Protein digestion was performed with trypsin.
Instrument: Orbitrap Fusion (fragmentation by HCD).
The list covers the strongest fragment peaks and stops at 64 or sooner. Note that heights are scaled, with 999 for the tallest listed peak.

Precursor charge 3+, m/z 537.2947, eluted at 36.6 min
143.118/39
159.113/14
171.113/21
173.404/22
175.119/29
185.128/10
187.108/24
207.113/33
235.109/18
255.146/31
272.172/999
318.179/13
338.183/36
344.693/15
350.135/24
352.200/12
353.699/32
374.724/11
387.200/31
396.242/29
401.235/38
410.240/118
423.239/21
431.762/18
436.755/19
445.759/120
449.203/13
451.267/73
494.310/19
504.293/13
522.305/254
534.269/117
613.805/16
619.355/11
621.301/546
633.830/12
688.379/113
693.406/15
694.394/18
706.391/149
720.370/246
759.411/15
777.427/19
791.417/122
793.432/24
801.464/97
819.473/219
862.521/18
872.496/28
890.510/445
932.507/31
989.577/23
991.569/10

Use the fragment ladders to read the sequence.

For precursor m/z 537.2947 and charge 3+: neutral mass 1608.862 Da.

y ladder, starting at 19.018 for water plus a proton, read from the C-terminus:
y1 175.119: +156.101 = R
y2 272.172: +97.053 = P
y3 387.200: +115.028 = D
y4 534.269: +147.069 = F
y5 621.301: +87.032 = S
y6 720.370: +99.069 = V
MH+ exceeds the last y ion by 889.50, corresponding to an unassigned stretch

The b series is read from the N-terminus and starts from a proton (1.007):
b 338.183: +337.176 = an unassigned stretch
b 451.267: +113.084 = L/I
b 522.305: +71.038 = A
b 619.355: +97.050 = P
b 706.391: +87.036 = S
b 819.473: +113.082 = L/I
b 890.510: +71.037 = A
b 989.577: +99.067 = V

The steps fix (337.176 Da)LAPSLAVSFDPR, where a mass stands for residues that they leave open. L = Leu or Ile.

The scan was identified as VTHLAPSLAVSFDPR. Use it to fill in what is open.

VTH weighs 337.175, for the gap of 337.176.
Total: 1608.862 Da calculated, 1608.862 Da from the precursor.

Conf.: firm
Matched peaks: 143.118 is internal AV-28, 159.113 is internal VS-28, 171.113 is internal AV, 175.119 is y1, 185.128 is internal LA, 187.108 is internal VS, 207.113 is internal SF-28, 235.109 is internal SF, 255.146 is y2-17, 272.172 is y2, 338.183 is b3, 344.693 is b7-18^2+, 350.135 is internal SFD, 352.200 is internal THL, 353.699 is b7^2+, 387.200 is y3, 401.235 is b8-18^2+, 410.240 is b8^2+, 423.239 is internal THLA, 436.755 is b9-18^2+, 445.759 is b9^2+, 449.203 is internal VSFD, 451.267 is b4, 494.310 is a5, 504.293 is b5-18, 522.305 is b5, 534.269 is y4, 619.355 is b6, 621.301 is y5, 688.379 is b7-18, 706.391 is b7, 720.370 is y6, 801.464 is b8-18, 819.473 is b8, 862.521 is a9, 872.496 is b9-18, 890.510 is b9, 989.577 is b10